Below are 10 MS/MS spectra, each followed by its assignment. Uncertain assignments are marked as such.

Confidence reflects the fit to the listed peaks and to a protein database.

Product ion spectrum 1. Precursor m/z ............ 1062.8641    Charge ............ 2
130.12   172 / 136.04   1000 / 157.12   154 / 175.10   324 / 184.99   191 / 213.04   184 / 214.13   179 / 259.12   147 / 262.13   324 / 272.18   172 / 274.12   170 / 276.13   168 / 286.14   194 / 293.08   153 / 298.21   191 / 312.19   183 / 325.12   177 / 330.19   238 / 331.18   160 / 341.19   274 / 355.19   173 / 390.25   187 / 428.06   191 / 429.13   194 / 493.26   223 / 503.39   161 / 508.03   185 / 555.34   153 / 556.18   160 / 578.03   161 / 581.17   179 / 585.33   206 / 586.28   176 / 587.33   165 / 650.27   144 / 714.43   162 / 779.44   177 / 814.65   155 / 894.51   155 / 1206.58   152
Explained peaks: 262.13 is y(2) | 175.10 is y(1) | 390.25 is y(3) | 214.13 is b(2) | 779.44 is y(6) | 503.39 is y(4) | 556.18 is b(6)-H3PO4 | 894.51 is y(7) | 157.12 is y(1)-H2O | 1206.58 is y(11)-H3PO4 | 650.27 is y(5)
Peptide: VNS(ph)SGES(ph)GGES(ph)DEFLQSR - 40% or VNSS(ph)GES(ph)GGES(ph)DEFLQSR - 35% or VNS(ph)S(ph)GESGGES(ph)DEFLQSR - 20%
These differ only in where the modification sits.

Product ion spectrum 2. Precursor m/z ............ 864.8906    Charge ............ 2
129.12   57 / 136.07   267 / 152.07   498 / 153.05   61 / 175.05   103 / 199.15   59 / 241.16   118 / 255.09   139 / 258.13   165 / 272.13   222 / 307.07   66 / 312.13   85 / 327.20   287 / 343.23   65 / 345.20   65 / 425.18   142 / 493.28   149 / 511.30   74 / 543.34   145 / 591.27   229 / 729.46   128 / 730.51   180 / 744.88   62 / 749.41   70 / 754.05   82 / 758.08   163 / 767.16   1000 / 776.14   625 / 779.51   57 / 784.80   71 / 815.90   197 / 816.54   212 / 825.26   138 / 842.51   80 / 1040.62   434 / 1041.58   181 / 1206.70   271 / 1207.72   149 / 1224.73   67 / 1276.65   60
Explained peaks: 1040.62 is y(10) | 327.20 is b(3)-H3PO4 | 1206.70 is y(12)-H3PO4 | 591.27 is b(5)-H3PO4 | 272.13 is y(2) | 815.90 is precursor-H3PO4^2 | 1041.58 is y(10) 13C | 258.13 is b(2) | 543.34 is y(5) | 425.18 is b(3) | 255.09 is y(2)-NH3 | 729.46 is y(7) | 241.16 is b(2)-NH3 | 175.05 is y(1) | 842.51 is y(8) | 343.23 is y(3)
Peptide: TRS(ph)PS(ph)PTLGESLAPR - 98%

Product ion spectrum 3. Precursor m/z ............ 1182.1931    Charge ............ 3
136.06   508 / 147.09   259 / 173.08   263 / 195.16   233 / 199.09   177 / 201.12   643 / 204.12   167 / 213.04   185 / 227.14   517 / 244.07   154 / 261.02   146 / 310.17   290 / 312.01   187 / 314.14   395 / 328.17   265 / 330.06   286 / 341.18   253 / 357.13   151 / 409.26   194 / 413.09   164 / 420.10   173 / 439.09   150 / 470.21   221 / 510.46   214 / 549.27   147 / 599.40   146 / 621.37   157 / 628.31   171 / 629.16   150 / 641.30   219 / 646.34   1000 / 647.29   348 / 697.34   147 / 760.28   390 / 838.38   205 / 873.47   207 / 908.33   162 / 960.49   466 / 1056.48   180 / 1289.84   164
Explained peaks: -
Peptide: no confident match

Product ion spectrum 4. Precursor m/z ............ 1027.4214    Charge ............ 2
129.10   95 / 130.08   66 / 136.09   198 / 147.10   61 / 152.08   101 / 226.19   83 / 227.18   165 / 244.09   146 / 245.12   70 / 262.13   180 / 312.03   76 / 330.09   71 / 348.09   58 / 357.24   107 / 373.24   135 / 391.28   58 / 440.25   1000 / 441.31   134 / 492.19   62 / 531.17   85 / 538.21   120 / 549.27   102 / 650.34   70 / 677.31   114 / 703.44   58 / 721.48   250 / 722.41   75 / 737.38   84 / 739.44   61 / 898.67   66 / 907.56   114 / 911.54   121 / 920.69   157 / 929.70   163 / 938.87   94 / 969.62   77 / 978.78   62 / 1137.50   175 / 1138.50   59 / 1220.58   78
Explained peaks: 440.25 is b(4)-H3PO4 | 262.13 is y(2) | 1137.50 is y(11) | 227.18 is b(2)-NH3 | 244.09 is b(2) or y(2)-H2O | 373.24 is y(3)-H2O | 441.31 is b(4)-H3PO4 13C | 911.54 is y(9) | 538.21 is b(4) | 357.24 is b(3) | 549.27 is y(5) | 129.10 is y(1)-H2O | 531.17 is y(5)-H2O | 737.38 is y(7) | 226.19 is b(2)-H2O | 1220.58 is y(12)-H3PO4 | 650.34 is y(6) | 492.19 is y(4) | 147.10 is y(1) | 1138.50 is y(11) 13C | 391.28 is y(3)
Peptide: SRLT(ph)PTT(ph)PESSSTGTEDK - 75% or SRLT(ph)PT(ph)TPESSSTGTEDK - 15%
These differ only in where the modification sits.

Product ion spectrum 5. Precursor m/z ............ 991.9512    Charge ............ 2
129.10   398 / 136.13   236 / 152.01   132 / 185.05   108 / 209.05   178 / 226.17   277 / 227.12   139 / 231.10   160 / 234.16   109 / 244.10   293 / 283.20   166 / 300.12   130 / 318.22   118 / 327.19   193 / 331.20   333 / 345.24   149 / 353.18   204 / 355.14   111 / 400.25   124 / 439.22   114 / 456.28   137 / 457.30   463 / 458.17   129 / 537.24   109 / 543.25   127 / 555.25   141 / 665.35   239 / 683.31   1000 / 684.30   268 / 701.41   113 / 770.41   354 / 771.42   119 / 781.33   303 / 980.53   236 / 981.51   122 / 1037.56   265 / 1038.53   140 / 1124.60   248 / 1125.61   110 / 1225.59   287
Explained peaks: 683.31 is y(7)-H3PO4 | 457.30 is y(5)-H3PO4 | 129.10 is y(1)-H2O | 770.41 is y(8)-H3PO4 | 331.20 is y(3) | 781.33 is y(7) | 244.10 is b(2) | 1225.59 is y(13)-H3PO4 | 226.17 is b(2)-H2O | 684.30 is y(6) | 1037.56 is y(11)-H3PO4 | 1124.60 is y(12)-H3PO4 | 980.53 is y(10)-H3PO4 | 327.19 is b(3)-H2O | 345.24 is b(3) | 555.25 is y(5) | 1038.53 is y(11)-H3PO4 13C | 456.28 is b(4)-H2O | 458.17 is y(5)-H3PO4 13C | 543.25 is b(5)-H2O | 400.25 is y(4)-H3PO4 | 771.42 is y(8)-H3PO4 13C | 1125.61 is y(12)-H3PO4 13C | 234.16 is y(2) | 537.24 is y(5)-H2O
Peptide: DKTESVTSGPLSPEGS(ph)PSK - 98%

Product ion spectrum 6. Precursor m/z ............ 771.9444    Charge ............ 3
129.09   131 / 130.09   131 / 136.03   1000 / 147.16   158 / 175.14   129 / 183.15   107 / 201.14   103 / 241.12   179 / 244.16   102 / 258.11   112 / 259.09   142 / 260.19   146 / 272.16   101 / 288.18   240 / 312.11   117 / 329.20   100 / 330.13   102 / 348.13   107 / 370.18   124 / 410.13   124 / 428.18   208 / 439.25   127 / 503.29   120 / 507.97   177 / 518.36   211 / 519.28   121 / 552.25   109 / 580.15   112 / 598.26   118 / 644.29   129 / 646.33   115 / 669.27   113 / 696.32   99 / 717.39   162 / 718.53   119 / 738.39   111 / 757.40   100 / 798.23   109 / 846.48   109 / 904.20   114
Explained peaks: -
Peptide: no confident match

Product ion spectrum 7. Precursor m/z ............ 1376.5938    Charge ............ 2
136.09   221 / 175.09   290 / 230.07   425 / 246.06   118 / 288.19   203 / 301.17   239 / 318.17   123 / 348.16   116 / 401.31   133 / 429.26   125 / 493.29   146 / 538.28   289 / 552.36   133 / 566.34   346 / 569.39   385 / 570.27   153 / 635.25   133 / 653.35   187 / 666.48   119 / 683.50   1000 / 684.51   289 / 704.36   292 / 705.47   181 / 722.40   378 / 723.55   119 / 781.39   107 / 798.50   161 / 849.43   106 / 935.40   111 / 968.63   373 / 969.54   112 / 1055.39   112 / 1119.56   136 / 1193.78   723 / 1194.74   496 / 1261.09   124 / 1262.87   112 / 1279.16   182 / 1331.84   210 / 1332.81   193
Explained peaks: 683.50 is y(6) | 1193.78 is y(11) | 1194.74 is y(11) 13C | 230.07 is b(2) | 569.39 is y(5) | 722.40 is b(7)-H3PO4 | 968.63 is y(9) | 566.34 is b(5) | 175.09 is y(1) | 538.28 is a(5) | 684.51 is y(6) 13C | 301.17 is b(3) | 288.19 is y(2) | 653.35 is b(6) | 798.50 is y(7) | 570.27 is y(5) 13C | 635.25 is b(6)-H2O | 401.31 is y(3) | 552.36 is y(5)-NH3 | 429.26 is b(4) | 666.48 is y(6)-NH3 | 723.55 is b(7)-H3PO4 13C | 969.54 is y(9) 13C | 1262.87 is y(12)-H3PO4 | 781.39 is y(7)-NH3
Peptide: TQAQHSS(ph)PGEMASS(ph)PQGLDNPALLR - 50% or TQAQHSSPGEMAS(ph)S(ph)PQGLDNPALLR - 30% or TQAQHSS(ph)PGEMAS(ph)SPQGLDNPALLR - 5% or TQAQHS(ph)SPGEMASS(ph)PQGLDNPALLR - 5%
These differ only in where the modification sits.

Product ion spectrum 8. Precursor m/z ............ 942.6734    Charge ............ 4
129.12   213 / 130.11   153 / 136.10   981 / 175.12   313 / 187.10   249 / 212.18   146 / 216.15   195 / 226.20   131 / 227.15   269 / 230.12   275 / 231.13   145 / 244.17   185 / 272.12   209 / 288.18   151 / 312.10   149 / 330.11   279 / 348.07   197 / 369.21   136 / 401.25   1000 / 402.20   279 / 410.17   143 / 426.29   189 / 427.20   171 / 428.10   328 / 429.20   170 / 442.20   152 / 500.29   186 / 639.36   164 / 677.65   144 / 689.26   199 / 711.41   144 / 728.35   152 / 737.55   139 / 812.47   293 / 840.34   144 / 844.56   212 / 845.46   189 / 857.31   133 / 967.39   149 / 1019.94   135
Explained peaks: -
Peptide: unidentified

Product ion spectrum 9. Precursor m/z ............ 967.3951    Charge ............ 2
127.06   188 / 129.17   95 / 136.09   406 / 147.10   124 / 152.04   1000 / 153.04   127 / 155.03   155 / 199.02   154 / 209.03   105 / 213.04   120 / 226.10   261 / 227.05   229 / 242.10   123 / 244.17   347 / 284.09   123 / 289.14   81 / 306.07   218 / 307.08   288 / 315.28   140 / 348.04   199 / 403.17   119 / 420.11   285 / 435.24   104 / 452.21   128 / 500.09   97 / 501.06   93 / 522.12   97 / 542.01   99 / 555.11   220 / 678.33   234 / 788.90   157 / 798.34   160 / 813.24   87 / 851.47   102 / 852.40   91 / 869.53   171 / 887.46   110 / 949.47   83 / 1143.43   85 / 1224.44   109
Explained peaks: 244.17 is y(2) | 226.10 is y(2)-H2O | 678.33 is y(6) | 127.06 is a(2) | 798.34 is y(15)^2 or y(16)-H3PO4^2 | 155.03 is b(2) | 315.28 is y(3) | 452.21 is y(4) | 147.10 is y(1) | 242.10 is b(3) | 1224.44 is y(12)-H3PO4 | 435.24 is y(4)-NH3 | 129.17 is y(1)-H2O | 852.40 is y(8)
Peptide: GPSPEGSSSS(ph)ESSPEHAPK - 25% or GPSPEGSSS(ph)SESSPEHAPK - 20% or GPSPEGSS(ph)SSESSPEHAPK - 20% or GPSPEGSSSSESS(ph)PEHAPK - 15%
These differ only in where the modification sits.

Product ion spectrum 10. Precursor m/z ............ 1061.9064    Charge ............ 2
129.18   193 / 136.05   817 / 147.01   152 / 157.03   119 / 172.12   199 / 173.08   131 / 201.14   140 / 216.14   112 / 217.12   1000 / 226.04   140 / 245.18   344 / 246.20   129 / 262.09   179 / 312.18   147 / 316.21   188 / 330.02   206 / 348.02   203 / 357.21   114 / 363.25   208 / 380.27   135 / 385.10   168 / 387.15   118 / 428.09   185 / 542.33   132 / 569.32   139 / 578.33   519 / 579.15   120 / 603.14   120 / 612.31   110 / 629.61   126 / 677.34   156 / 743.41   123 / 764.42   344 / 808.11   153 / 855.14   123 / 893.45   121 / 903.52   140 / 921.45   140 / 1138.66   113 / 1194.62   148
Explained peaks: 217.12 is a(2) | 578.33 is y(5) | 245.18 is b(2) | 764.42 is y(7) | 363.25 is y(3) | 129.18 is y(1)-H2O | 316.21 is b(3) | 262.09 is y(2) | 677.34 is y(6) | 147.01 is y(1) | 1194.62 is y(11) | 569.32 is y(10)^2 | 893.45 is y(8) | 579.15 is y(5) 13C | 612.31 is b(5)
Peptide: MLAES(ph)DDSGDEESVSQTDK - 80% or MLAESDDS(ph)GDEESVSQTDK - 20%
These differ only in where the modification sits.

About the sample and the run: Taxonomy: Mus musculus. Mass spectrometer used: Orbitrap Fusion Lumos. MS2 resolution: low (0.5 m/z tolerance).